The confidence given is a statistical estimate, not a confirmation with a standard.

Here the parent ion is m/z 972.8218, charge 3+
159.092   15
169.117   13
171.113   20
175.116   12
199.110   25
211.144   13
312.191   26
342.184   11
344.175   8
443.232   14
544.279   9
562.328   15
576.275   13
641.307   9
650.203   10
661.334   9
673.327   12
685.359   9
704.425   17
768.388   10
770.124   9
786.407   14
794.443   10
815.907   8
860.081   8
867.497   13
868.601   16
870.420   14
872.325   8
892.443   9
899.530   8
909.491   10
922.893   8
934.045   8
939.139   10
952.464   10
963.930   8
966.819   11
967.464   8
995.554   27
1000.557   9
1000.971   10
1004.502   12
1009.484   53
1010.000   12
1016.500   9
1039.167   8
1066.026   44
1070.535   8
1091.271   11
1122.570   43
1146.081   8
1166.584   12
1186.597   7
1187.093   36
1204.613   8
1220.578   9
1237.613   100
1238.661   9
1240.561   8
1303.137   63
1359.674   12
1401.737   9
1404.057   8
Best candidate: TPIMTELINSWNDYDKGAYTTTLLR
Reliability: 99%
Other possibilities: none close
Precursor error: +2.1 ppm
Bond coverage: 17 of 24
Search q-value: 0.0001
Source protein: Anonymous antigen-1, putative (TGME49_312630, S8ERI9)
Neutral mass: 2915.444 Da
Residues the ladder does not order: S10-W11, N12-D13, G17-A18, T20-L24
Marked peaks: 159.092 -> imm W; 171.113 -> a2+; 175.116 -> y1+; 199.110 -> b2+; 211.144 -> internal PI; 312.191 -> b3+; 342.184 -> internal PIM; 443.232 -> b4+; 544.279 -> b5+; 562.328 -> y10++; 673.327 -> b6+; 685.359 -> internal PIMTEL; 704.425 -> y6+; 768.388 -> b7-H2O+; 786.407 -> b7+; 815.907 -> y14++; 867.497 -> y7+; 939.139 -> y24+++; 952.464 -> y16++; 966.819 -> precursor-H2O+++; 995.554 -> y9+; 1000.971 -> y17-NH3++; 1009.484 -> y17++; 1066.026 -> y18++; 1122.570 -> y19++; 1187.093 -> y20++; 1237.613 -> y21++; 1238.661 -> y11+; 1303.137 -> y22++; 1359.674 -> y23++; 1401.737 -> y12+

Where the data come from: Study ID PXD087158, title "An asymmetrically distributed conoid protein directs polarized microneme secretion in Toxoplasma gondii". Source species: Toxoplasma gondii ME49. Proximity-labelling proteomics in Toxoplasma gondii to map protein neighbourhoods of the inner conoid. CF5-TurboID samples were compared with cytosolic TurboID controls, and N- and C-terminal ICAT TurboID fusions were compared with matching controls, with two to three biological replicates each. The proteins were cleaved with trypsin.